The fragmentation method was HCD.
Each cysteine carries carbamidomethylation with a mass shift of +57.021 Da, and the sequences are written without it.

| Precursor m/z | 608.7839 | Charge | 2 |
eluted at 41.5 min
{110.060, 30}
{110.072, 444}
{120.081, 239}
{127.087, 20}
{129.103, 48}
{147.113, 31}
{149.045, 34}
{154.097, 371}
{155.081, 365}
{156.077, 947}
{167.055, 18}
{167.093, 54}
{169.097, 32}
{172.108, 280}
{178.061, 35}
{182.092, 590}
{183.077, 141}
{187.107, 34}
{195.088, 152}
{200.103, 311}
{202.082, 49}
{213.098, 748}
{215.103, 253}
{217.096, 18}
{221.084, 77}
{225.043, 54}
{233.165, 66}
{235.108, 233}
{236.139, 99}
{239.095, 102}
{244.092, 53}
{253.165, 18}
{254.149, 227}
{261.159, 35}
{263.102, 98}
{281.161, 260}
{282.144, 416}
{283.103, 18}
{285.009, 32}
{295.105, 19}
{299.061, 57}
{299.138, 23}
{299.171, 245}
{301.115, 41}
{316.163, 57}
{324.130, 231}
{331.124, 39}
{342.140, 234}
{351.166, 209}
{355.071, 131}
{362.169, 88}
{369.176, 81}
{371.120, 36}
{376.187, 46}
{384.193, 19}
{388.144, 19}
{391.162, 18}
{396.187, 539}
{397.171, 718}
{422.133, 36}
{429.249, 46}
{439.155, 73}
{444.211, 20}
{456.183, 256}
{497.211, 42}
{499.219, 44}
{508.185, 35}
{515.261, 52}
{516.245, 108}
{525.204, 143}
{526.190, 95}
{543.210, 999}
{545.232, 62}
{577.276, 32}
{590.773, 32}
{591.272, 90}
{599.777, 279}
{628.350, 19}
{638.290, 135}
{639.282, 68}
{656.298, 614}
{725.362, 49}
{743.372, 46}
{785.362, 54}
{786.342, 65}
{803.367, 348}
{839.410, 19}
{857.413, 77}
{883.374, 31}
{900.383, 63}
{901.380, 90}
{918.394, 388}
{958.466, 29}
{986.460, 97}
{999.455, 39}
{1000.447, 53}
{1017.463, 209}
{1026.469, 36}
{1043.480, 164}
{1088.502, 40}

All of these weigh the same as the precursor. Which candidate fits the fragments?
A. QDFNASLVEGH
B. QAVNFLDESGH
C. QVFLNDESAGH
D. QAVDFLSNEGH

D, that is, QAVDFLSNEGH. Count of matched b and y ions: 6 for A, 7 for B, 3 for C and 12 for D.

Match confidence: firm
Fragment matches: 110.07 Imm-H | 120.08 Imm-F | 156.08 y1 | 172.11 a2 | 182.09 b2-H2O | 183.08 b2-NH3 | 187.11 int. VD-CO | 195.09 y2-H2O | 200.10 b2 | 202.08 int. SN | 213.10 y2 | 215.10 int. VD | 233.17 int. FL-CO | 235.11 int. DF-CO | 244.09 int. NE | 261.16 int. FL | 263.10 int. DF | 281.16 b3-H2O | 282.14 b3-NH3 | 283.10 int. NEG-H2O | 299.17 b3 | 301.12 int. NEG | 324.13 y3-H2O | 331.12 int. SNE | 342.14 y3 | 362.17 int. VDF | 376.19 int. DFL | 388.14 int. SNEG | 396.19 b4-H2O | 397.17 b4-NH3 | 439.16 y4-NH3 | 444.21 int. LSNE | 456.18 y4 | 525.20 y5-H2O | 526.19 y5-NH3 | 543.21 y5 | 599.78 precursor-H2O 2+ | 638.29 y6-H2O | 656.30 y6 | 743.37 b7-H2O | 785.36 y7-H2O | 786.34 y7-NH3 | 803.37 y7 | 857.41 b8-H2O | 900.38 y8-H2O | 918.39 y8 | 986.46 b9-H2O | 999.46 y9-H2O | 1017.46 y9 | 1043.48 b10-H2O | 1088.50 y10